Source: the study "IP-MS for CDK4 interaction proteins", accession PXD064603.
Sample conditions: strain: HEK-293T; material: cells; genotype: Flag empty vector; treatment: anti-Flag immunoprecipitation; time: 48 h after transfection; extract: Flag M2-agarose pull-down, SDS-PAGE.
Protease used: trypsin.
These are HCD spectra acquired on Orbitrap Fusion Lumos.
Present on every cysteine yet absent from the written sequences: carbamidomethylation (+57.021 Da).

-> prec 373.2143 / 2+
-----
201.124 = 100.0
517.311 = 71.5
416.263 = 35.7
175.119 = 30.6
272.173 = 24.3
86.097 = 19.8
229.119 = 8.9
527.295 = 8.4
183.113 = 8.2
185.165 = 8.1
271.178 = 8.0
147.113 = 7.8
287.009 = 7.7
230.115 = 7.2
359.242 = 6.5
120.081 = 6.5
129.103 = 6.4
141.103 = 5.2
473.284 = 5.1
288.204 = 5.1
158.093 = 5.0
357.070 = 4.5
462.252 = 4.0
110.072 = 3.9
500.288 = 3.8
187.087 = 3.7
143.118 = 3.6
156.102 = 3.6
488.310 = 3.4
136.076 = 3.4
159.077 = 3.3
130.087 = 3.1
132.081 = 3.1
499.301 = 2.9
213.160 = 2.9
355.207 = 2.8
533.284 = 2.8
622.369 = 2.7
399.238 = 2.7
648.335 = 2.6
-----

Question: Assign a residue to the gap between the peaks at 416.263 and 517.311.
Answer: gap=101.048; residue=threonine (T); residue mass=101.048

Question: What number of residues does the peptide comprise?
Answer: 7 residues.

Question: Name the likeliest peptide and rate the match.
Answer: DLTGALR
Chance of being right: 0.99
Lower-ranked matches: none

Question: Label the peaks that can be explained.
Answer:
m/z 175.119: y1
m/z 288.204: y2
m/z 359.242: y3
m/z 416.263: y4
m/z 517.311: y5
m/z 229.119: b2
m/z 158.093: y1-NH3
m/z 271.178: y2-NH3
m/z 399.238: y4-NH3
m/z 499.301: y5-H2O
m/z 500.288: y5-NH3
m/z 201.124: a2
m/z 159.077: int. TG
m/z 230.115: int. TGA
m/z 86.097: immonium L/I